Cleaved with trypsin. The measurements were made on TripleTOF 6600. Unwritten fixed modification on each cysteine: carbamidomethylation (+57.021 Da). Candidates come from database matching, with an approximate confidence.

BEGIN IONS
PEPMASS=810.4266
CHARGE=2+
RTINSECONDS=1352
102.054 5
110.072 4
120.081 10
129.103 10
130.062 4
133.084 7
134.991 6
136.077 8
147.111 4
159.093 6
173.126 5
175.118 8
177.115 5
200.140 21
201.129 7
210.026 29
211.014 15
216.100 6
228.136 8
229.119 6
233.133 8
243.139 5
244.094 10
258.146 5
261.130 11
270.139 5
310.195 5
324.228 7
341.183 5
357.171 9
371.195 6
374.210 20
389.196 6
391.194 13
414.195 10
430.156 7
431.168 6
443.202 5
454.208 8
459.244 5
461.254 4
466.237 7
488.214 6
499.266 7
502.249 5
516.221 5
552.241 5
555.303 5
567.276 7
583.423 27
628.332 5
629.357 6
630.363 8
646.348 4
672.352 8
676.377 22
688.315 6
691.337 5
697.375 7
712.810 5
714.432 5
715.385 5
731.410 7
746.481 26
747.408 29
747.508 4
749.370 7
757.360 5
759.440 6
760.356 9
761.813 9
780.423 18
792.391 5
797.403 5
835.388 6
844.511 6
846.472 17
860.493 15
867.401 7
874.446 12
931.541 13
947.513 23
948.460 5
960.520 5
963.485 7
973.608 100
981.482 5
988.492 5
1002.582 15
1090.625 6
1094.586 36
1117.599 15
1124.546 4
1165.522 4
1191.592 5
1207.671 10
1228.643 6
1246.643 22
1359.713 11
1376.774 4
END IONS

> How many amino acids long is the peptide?
14 residues.

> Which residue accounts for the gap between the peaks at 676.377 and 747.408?
The gap comes to 71.031. The residue that fits is alanine (A), residue mass 71.037.

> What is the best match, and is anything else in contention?
M[Oxidation]LLEDAAIAPLYQR
Assignment confidence: 0.99

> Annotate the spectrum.
102.054 imm. E
136.077 imm. Y
175.118 y1
233.133 a2
261.130 b2
371.195 internal-DAAI
374.210 b3
466.237 y3
676.377 y5
747.408 y6
760.356 b7
860.493 y7
931.541 y8
1002.582 y9
1117.599 y10
1228.643 y11-H2O
1246.643 y11
1359.713 y12